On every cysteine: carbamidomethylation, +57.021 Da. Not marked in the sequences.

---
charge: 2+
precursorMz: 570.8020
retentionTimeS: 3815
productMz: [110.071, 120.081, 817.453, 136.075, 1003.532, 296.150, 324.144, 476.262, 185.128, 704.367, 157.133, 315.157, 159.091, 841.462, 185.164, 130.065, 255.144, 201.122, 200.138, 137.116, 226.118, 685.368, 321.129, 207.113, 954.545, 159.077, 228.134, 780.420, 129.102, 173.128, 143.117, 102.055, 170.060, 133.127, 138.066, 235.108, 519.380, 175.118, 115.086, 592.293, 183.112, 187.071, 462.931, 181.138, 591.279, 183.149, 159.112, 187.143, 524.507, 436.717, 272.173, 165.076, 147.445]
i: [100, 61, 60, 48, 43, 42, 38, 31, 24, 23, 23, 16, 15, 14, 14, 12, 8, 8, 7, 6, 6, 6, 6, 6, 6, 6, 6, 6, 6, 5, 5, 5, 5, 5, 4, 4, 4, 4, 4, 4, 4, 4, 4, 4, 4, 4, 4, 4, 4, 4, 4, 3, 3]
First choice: HWLLDGFPR
Confidence: 99%
Alternative assignments: nothing close
Elemental formula: C55H77N15O12 | Monoisotopic mass: 1139.5876 Da | Explained intensity: 58% | Cleavages seen: 7 of 8 | From protein: Adenylate kinase 4, mitochondrial (AK4, P27144) | Residues: 84-92
Peaks accounted for: {"110.071": "immonium H", "120.081": "immonium F", "159.091": "immonium W", "175.118": "y1", "255.144": "y2-NH3", "272.173": "y2", "296.150": "y5^2", "324.144": "b2", "476.262": "y4", "591.279": "y5", "704.367": "y6", "817.453": "y7", "1003.532": "y8"}

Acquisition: Biological source: Homo sapiens. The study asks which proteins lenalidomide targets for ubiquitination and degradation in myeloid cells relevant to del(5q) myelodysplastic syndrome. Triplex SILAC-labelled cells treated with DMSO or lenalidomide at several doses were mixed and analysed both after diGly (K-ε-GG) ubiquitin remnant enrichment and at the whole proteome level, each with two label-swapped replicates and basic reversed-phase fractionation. Experimental condition: extract: diGly (K-epsilon-GG) ubiquitin remnant enrichment; method: triplex SILAC (light/medium/heavy), basic reversed-phase fractionation, Q Exactive; silac mix: light lenalidomide 1 uM, medium lenalidomide 0.1 uM, heavy DMSO; fraction: 8. Fragmentation: HCD.